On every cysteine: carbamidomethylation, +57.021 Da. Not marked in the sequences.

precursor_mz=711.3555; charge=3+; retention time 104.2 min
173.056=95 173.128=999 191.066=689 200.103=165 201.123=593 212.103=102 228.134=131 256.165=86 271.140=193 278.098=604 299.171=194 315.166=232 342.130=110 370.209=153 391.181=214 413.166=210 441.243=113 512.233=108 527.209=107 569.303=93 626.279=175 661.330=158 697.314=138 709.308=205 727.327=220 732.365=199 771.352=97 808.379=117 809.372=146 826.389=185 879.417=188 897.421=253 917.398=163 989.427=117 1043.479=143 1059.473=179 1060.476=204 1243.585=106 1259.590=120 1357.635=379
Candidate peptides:
#1 SINPDEAVAYGAAVQAAILSGD, 90%
Chemical formula: C92H146N24O34
Calculated mass: 2131.0433 Da
Bonds covered: 9 of 21
Precursor neutral mass: 2131.045 Da
Assignments: y2-H2O = 173.056; a2 = 173.128; y2 = 191.066; int QA = 200.103; b2 = 201.123; int NP = 212.103; int IN = 228.134; int AAI = 256.165; int QAA = 271.140; y3 = 278.098; int AVQ = 299.171; b3 = 315.166; int PDE = 342.130; int AAVQ = 370.209; y4 = 391.181; int PDEA = 413.166; int PDEAV = 512.233; b7-H2O = 709.308; b7 = 727.327; b8-H2O = 808.379; b8-NH3 = 809.372; b8 = 826.389; b9-H2O = 879.417; b9 = 897.421; b10-NH3 = 1043.479; b13 = 1259.590

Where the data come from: Material from Sordaria macrospora was analysed. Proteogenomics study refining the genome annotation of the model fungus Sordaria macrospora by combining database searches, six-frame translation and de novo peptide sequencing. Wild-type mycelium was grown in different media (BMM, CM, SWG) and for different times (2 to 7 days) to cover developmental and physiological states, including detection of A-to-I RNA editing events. Sample conditions: strain: R19027 (wild type); genotype: wild type; genome: PRJNA391581; material: mycelium; time: 7 days; medium: BMM liquid medium; method: trypsin digestion, pH 8. The digest was prepared with trypsin.